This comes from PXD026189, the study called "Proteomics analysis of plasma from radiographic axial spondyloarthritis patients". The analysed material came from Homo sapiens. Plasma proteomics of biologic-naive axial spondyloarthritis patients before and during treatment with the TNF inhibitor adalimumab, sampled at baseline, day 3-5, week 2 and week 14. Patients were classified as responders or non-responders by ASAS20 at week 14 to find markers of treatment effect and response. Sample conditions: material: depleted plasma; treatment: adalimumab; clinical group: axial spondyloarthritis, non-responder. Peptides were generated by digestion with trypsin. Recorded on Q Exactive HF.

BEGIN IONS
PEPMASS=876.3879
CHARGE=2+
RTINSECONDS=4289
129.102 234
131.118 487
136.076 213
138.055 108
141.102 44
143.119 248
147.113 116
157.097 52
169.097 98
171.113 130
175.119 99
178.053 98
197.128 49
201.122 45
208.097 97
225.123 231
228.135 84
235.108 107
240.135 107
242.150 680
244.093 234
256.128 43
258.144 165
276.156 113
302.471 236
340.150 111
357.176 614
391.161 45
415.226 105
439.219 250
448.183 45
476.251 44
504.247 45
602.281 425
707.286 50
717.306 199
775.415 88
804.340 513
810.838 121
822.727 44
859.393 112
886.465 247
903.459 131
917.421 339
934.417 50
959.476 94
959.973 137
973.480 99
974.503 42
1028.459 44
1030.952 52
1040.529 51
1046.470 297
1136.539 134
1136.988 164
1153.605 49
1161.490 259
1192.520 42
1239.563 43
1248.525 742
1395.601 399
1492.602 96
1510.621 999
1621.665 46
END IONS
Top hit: LQDFSDQ[+0.9840]LSDYYEK (prob. 0.98)
PTMs: deamidation on Q7
Formula: C78H110N16O30
Monoisotopic mass: 1750.7574 Da
Bond coverage: 12 of 13
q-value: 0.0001
Species: Homo sapiens
What each peak is: 129.102 -> y_1-H2O | 136.076 -> Imm-Y | 147.113 -> y_1 | 201.122 -> int LS | 225.123 -> b_2-NH3 | 235.108 -> int FS | 242.150 -> b_2 | 244.093 -> int QD | 258.144 -> y_2-H2O | 276.156 -> y_2 | 340.150 -> b_3-NH3 | 357.176 -> b_3 | 391.161 -> int QDF | 439.219 -> y_3 | 476.251 -> a_4 | 504.247 -> b_4 | 602.281 -> y_4 | 717.306 -> y_5 | 804.340 -> y_6 | 810.838 -> y_13-H2O(2+) | 917.421 -> y_7 | 1028.459 -> y_8-H2O | 1046.470 -> y_8 | 1161.490 -> y_9 | 1248.525 -> y_10 | 1395.601 -> y_11 | 1492.602 -> y_12-H2O | 1510.621 -> y_12 | 1621.665 -> y_13-NH3